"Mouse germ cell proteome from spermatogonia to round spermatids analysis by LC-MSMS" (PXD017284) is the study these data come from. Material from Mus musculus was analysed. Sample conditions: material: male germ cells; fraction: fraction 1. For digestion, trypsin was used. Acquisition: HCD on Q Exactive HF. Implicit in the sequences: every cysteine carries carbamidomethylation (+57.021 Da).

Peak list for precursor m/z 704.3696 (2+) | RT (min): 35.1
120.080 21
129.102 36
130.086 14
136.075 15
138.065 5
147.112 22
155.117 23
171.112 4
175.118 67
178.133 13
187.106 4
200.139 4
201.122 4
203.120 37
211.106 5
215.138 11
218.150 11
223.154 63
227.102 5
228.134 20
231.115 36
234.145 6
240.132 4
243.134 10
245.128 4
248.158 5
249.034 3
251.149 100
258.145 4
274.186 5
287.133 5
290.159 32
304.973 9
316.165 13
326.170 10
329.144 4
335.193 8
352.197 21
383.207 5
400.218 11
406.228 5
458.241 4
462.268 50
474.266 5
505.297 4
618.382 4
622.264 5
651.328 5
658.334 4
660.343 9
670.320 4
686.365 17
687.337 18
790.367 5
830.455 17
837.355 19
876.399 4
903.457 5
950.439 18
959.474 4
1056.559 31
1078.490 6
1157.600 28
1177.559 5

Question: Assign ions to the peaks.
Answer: y1 147.11; y2 248.16; y3 335.19; y4 406.23; y5 505.30; y6 618.38; y8 830.46; y10 1056.56; y11 1157.60; b2 251.15; b3 352.20; b7 790.37; b8 903.46; y1-H2O 129.10; y1-NH3 130.09; a2 223.15; int(VAS-H2O) 240.13; int(VAS) 258.15; int(PDI) 326.17; int(PEPDIV) 651.33

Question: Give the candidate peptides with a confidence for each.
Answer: HLTPEPDIVASTK
Confidence: 90%
Probable co-eluting peptide: VMVQINTSGEDSK, charge 2, m/z 704.34; its peaks: b2 231.12; y2 234.15; b4 458.24; y6 622.26; y8 837.36; y9 950.44; y10 1078.49; y11 1177.56